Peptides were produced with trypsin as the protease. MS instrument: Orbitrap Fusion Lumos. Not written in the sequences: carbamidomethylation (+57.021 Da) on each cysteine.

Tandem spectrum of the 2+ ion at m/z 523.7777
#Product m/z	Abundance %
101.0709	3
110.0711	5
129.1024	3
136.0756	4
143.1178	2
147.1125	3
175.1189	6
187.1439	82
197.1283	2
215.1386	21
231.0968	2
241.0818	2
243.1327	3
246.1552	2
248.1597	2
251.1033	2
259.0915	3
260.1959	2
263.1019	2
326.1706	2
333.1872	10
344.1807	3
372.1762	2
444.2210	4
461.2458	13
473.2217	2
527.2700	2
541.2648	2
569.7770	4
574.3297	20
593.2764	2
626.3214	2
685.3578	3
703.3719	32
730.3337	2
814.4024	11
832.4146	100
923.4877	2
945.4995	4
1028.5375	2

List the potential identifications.
TLEELQSAR [firm, 99%]

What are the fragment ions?
m/z 101.0709: imm Q
m/z 175.1189: y_1
m/z 187.1439: a_2
m/z 197.1283: b_2-18
m/z 215.1386: b_2
m/z 231.0968: int(EE-28)
m/z 241.0818: int(EE-18)
m/z 243.1327: int(LE)
m/z 246.1552: y_2
m/z 259.0915: int(EE)
m/z 326.1706: b_3-18
m/z 333.1872: y_3
m/z 344.1807: b_3
m/z 372.1762: int(LEE)
m/z 444.2210: y_4-17
m/z 461.2458: y_4
m/z 473.2217: b_4
m/z 574.3297: y_5
m/z 685.3578: y_6-18
m/z 703.3719: y_6
m/z 814.4024: y_7-18
m/z 832.4146: y_7
m/z 945.4995: y_8